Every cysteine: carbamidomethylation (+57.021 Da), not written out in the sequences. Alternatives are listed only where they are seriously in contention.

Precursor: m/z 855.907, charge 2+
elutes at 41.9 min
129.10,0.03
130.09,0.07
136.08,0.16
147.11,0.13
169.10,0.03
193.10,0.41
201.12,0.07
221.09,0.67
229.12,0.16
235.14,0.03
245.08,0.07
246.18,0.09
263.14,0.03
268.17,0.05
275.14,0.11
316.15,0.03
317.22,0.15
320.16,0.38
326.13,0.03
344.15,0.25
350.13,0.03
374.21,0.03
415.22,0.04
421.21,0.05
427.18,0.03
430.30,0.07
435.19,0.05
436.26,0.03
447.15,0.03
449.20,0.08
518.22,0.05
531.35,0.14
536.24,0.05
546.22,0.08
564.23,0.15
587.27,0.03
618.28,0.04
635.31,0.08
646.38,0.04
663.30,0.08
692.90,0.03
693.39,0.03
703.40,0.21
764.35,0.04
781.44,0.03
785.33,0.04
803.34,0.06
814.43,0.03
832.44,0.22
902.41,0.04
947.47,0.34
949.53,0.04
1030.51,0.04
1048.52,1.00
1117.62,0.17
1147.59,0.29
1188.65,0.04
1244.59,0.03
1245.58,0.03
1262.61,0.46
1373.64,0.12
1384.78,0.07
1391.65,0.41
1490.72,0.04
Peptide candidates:
1) GYVEDVTDEGDTLAVK, probability 0.99
Elemental formula: C73H115N17O30
Calculated mass: 1709.7996 Da
Explained intensity: 86%
Bond coverage: 14 of 15
Protein: Slr0600 protein (slr0600, P74746)
Organism: Synechocystis sp.
Ions assigned: y1-H2O at 129.10, y1-NH3 at 130.09, imm. Y at 136.08, y1 at 147.11, a2 at 193.10, int(VT) at 201.12, b2 at 221.09, int(VE) at 229.12, int(YV-CO) at 235.14, int(ED) at 245.08, y2 at 246.18, int(YV) at 263.14, int(DVT) at 316.15, y3 at 317.22, b3 at 320.16, int(VED-H2O) at 326.13, int(VED) at 344.15, a4 at 421.21, y4 at 430.30, b4 at 449.20, y5 at 531.35, a5 at 536.24, b5-H2O at 546.22, b5 at 564.23, a6 at 635.31, y6 at 646.38, b6 at 663.30, y7 at 703.40, b7 at 764.35, y8-H2O at 814.43, y8 at 832.44, y9 at 947.47, y10-H2O at 1030.51, y10 at 1048.52, y11 at 1147.59, y12-H2O at 1244.59, y12-NH3 at 1245.58, y12 at 1262.61, y13-H2O at 1373.64, y13 at 1391.65, y14 at 1490.72
Probably mixed in: SAPAPVAPAPAPAPMPIR, charge 2, m/z 855.97; its peaks: y7 at 781.44, y9 at 949.53, y11 at 1117.62, y12 at 1188.65, y14 at 1384.78

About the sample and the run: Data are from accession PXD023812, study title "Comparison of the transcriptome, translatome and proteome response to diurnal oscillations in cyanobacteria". Sample from Synechocystis sp. PCC 6803 substr. GT-I. The digest was prepared with trypsin. MS instrument: Q Exactive HF | fragmentation: HCD.